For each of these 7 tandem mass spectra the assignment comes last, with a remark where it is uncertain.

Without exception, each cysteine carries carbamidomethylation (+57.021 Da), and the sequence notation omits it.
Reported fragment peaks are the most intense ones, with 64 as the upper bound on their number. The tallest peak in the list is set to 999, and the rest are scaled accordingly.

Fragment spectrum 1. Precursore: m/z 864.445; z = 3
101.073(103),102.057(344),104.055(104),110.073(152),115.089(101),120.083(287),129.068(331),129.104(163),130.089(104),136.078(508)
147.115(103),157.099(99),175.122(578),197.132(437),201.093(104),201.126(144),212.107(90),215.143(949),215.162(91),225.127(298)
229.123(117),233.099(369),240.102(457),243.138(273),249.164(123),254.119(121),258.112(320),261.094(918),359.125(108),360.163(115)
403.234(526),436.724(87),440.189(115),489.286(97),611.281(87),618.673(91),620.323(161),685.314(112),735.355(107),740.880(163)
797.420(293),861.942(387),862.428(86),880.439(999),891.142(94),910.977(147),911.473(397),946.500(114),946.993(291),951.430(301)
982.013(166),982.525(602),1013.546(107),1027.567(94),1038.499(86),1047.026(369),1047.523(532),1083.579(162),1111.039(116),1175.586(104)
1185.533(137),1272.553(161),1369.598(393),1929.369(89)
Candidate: EIKQEAAVELSQ(deam)LRDPQHDLDR (highly likely, 90%)
PTMs: deamidation on Q12 | Bond coverage: 12 of 21 | From protein: Putative cytochrome b-c1 complex subunit Rieske-like protein 1 (UQCRFS1P1, P0C7P4) | Observed mass: 2590.313 Da
Peak assignments:
* 101.073 = Q immonium
* 102.057 = a1
* 110.073 = H immonium
* 175.122 = y1
* 215.143 = a2
* 225.127 = b2-H2O
* 243.138 = b2
* 403.234 = y3
* 740.880 = y12++
* 797.420 = y13++
* 861.942 = y14++
* 862.428 = y7-H2O
* 880.439 = y7
* 911.473 = y15++
* 946.993 = y16++
* 982.525 = y17++
* 1038.499 = y18-NH3++
* 1047.026 = y18++
* 1047.523 = y18++ 13C
* 1111.039 = y19++

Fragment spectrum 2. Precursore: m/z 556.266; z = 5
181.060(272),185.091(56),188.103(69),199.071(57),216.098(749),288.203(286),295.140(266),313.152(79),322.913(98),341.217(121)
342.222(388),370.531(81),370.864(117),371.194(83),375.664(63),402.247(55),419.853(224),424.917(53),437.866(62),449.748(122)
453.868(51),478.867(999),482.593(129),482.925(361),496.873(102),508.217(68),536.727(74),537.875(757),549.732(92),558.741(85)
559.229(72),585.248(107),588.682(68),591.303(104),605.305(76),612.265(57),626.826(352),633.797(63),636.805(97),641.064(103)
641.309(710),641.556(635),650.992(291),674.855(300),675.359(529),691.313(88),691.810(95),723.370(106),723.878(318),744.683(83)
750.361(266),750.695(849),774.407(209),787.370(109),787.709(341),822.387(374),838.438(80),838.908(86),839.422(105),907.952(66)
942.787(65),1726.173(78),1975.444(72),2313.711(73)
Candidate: SQPSQPSDHHETPPAAPDRNPQ(deam)NIR (about even, 45%) or SQPSQPSDHHETPPAAPDRN(deam)PQNIR (about even, 40%) or SQPSQPSDHHETPPAAPDRNPQN(deam)IR (less likely, 10%)
The site of the modification is ambiguous.
From protein: Neural cell adhesion molecule L1-like protein (CHL1, O00533) | Observed mass: 2776.294 Da
Peak assignments (first sequence):
* 185.091 = int PS
* 188.103 = a2
* 199.071 = b2-NH3
* 216.098 = b2
* 288.203 = y2
* 295.140 = b3-H2O
* 313.152 = b3
* 370.864 = y9+++
* 402.247 = y3
* 449.748 = y7++
* 482.925 = y13+++
* 591.303 = y10++
* 605.305 = y16+++
* 612.265 = int PSQPSD
* 626.826 = y11++
* 650.992 = y17+++
* 675.359 = y12++
* 723.878 = y13++
* 750.695 = y20+++
* 774.407 = y14++
* 822.387 = y22+++
* 838.908 = y15++

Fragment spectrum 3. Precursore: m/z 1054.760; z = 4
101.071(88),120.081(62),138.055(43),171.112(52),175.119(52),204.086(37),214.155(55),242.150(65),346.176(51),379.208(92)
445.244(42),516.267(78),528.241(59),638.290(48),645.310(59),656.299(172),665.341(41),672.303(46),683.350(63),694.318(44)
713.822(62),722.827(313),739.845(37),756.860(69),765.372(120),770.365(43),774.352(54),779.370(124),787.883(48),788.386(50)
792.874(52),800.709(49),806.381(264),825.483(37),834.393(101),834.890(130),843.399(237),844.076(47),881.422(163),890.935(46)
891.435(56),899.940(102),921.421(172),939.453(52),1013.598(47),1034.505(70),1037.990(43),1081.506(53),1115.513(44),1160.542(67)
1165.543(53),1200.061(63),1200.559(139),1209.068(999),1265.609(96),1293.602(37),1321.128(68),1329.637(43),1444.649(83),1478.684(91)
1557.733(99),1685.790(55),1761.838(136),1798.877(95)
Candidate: TPFVTHPGYDTGNGIQLPGTSGQQPSVGQQMIFEEHGFR picked at isotope +1 (highly likely, 90%)
PTMs: none | Bond coverage: 23 of 38 | From protein: Fibronectin (FN1, P02751) | Observed mass: 4215.011 Da (M+1 peak)
Peak assignments:
* 101.071 = Q immonium
* 120.081 = F immonium
* 171.112 = a2
* 175.119 = y1
* 214.155 = int IQ-CO
* 242.150 = int IQ
* 346.176 = b3
* 379.208 = y3
* 445.244 = b4
* 516.267 = y4
* 528.241 = int PGTSGQ
* 645.310 = y5
* 665.341 = b6-H2O
* 683.350 = b6
* 694.318 = b13++
* 713.822 = b14-H2O++
* 722.827 = b14++
* 739.845 = y12++
* 770.365 = b15-H2O++
* 774.352 = y6
* 779.370 = b15++
* 806.381 = y22+++
* 834.393 = b16-H2O++
* 834.890 = b16-NH3++
* 843.399 = b16++
* 844.076 = y23+++
* 881.422 = y15++
* 890.935 = b17-H2O++
* 891.435 = b17-NH3++
* 899.940 = b17++
* 921.421 = y7
* 1034.505 = y8
* 1037.990 = y18++
* 1081.506 = y19++
* 1115.513 = b10
* 1160.542 = y21++
* 1165.543 = y9
* 1200.061 = y22-H2O++
* 1200.559 = y22-NH3++
* 1209.068 = y22++
* 1265.609 = y23++
* 1293.602 = y10
* 1321.128 = y24-NH3++
* 1329.637 = y24++
* 1444.649 = b14
* 1478.684 = y12
* 1557.733 = b15
* 1685.790 = b16
* 1761.838 = y15
* 1798.877 = b17

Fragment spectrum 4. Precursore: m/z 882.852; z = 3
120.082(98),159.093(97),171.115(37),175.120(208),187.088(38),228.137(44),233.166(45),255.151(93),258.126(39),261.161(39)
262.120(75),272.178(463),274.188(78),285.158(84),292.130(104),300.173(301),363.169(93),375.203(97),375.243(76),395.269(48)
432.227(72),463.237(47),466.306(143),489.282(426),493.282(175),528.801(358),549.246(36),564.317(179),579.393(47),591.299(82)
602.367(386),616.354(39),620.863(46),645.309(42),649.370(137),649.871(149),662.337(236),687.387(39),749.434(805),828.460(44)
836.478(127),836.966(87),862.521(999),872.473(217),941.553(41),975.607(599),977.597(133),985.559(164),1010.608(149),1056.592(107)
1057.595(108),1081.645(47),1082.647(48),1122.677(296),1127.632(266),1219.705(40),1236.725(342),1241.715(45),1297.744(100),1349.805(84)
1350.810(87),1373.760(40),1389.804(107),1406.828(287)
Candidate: WIYQAPILAAIGLNFILFLNTVR (almost certain, 99%)
PTMs: none | Bond coverage: 20 of 22 | From protein: Parathyroid hormone 2 receptor (PTH2R, P49190) | Observed mass: 2645.534 Da
Peak assignments:
* 120.082 = F immonium
* 159.093 = W immonium
* 171.115 = int IG
* 175.120 = y1
* 228.137 = int LN
* 233.166 = int FI-CO
* 261.161 = int FI
* 262.120 = int NF
* 272.178 = a2
* 274.188 = y2
* 285.158 = int GLN
* 292.130 = int YQ
* 300.173 = b2
* 363.169 = int YQA
* 375.203 = int LNF
* 375.243 = y3
* 395.269 = int APIL
* 432.227 = int GLNF
* 463.237 = b3
* 466.306 = int PILAA
* 489.282 = y4
* 579.393 = int PILAAI
* 591.299 = b4
* 602.367 = y5
* 645.309 = b5-NH3
* 662.337 = b5
* 749.434 = y6
* 862.521 = y7
* 872.473 = b7
* 975.607 = y8
* 985.559 = b8
* 1056.592 = b9
* 1057.595 = b9 13C
* 1122.677 = y9
* 1127.632 = b10
* 1236.725 = y10
* 1297.744 = b12
* 1349.805 = y11
* 1350.810 = y11 13C
* 1389.804 = y12-NH3
* 1406.828 = y12

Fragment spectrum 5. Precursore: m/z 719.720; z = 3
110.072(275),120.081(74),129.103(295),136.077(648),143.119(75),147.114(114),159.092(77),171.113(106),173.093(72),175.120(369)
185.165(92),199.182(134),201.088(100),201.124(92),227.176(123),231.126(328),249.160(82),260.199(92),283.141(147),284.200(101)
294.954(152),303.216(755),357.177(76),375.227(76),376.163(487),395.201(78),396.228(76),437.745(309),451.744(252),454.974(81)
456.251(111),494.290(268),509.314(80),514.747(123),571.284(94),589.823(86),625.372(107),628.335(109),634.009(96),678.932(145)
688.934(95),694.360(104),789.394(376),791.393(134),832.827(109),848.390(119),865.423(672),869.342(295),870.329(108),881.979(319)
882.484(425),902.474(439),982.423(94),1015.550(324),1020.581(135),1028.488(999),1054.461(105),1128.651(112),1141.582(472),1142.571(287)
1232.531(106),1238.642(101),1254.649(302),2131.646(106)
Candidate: EKHPANLILIYGNEFDKR (highly likely, 90%)
PTMs: none | Bond coverage: 9 of 17 | From protein: Interleukin-20 receptor subunit alpha (IL20RA, Q9UHF4) | Observed mass: 2156.138 Da
Peak assignments:
* 110.072 = H immonium
* 120.081 = F immonium
* 136.077 = Y immonium
* 175.120 = y1
* 199.182 = int LI-CO
* 227.176 = int LI
* 283.141 = int PAN
* 303.216 = y2
* 395.201 = b3
* 396.228 = int PANL
* 509.314 = int PANLI
* 514.747 = y8++
* 571.284 = y9++
* 634.009 = y16+++
* 694.360 = y5
* 848.390 = y7-NH3
* 865.423 = y7
* 881.979 = y15++
* 882.484 = y15++ 13C
* 1028.488 = y8
* 1141.582 = y9
* 1254.649 = y10

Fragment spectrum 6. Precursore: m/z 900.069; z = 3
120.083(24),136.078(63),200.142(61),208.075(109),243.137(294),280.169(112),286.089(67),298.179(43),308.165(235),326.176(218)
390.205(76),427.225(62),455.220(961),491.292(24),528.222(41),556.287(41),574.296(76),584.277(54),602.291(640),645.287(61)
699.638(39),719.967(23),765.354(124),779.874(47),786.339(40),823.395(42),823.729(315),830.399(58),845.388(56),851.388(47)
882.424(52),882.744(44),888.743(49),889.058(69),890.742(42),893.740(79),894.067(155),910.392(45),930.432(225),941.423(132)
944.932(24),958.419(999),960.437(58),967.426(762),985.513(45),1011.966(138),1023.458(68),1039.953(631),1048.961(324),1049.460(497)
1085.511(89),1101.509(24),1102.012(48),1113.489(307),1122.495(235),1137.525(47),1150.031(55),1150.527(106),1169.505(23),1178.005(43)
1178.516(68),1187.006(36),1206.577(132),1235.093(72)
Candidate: QTLEFYPCTSEEIDHEDITKDK (highly likely, 90%)
PTMs: only the fixed ones | Bond coverage: 7 of 21 | From protein: Interleukin-12 subunit alpha (IL12A, P29459) | Observed mass: 2697.185 Da
Peak assignments:
* 120.083 = F immonium
* 136.078 = Y immonium
* 326.176 = b3-NH3
* 390.205 = int LEF
* 455.220 = b4-NH3
* 491.292 = y4
* 602.291 = b5-NH3
* 765.354 = b6-NH3
* 779.874 = y13++
* 830.399 = y14++
* 894.067 = prec-H2O+++
* 910.392 = y15++
* 985.513 = y8
* 1122.495 = b9-H2O
* 1169.505 = y19-H2O++
* 1178.516 = y19++
* 1235.093 = y20++

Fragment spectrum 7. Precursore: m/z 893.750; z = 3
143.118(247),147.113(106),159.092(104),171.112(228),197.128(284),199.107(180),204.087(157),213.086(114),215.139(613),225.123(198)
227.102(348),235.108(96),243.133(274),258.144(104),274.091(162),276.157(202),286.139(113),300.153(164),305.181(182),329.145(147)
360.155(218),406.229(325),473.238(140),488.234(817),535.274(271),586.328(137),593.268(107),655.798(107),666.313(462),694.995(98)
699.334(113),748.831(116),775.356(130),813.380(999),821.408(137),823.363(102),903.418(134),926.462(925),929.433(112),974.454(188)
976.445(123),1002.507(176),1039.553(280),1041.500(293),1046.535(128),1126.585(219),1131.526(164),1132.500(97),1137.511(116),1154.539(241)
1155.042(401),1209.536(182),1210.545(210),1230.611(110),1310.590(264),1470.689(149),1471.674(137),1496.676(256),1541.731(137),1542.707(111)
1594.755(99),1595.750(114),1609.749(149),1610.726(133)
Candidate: AVEFQEAQAYADDNSLLFMETSAK picked at isotope +1 (highly likely, 90%)
PTMs: none | Bond coverage: 16 of 23 | From protein: Ras-related protein Rab-5C (RAB5C, P51148) | Observed mass: 2678.228 Da (M+1 peak)
Peak assignments:
* 143.118 = a2
* 147.113 = y1
* 171.112 = b2
* 300.153 = b3
* 305.181 = y3
* 329.145 = int QEA
* 406.229 = y4
* 535.274 = y5
* 666.313 = y6
* 775.356 = b7
* 813.380 = y7
* 903.418 = b8
* 926.462 = y8
* 974.454 = b9
* 1039.553 = y9
* 1126.585 = y10
* 1137.511 = b10
* 1470.689 = y13
* 1541.731 = y14

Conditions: The sample originates from Homo sapiens. The peptides come from proteins digested with trypsin. These are HCD spectra.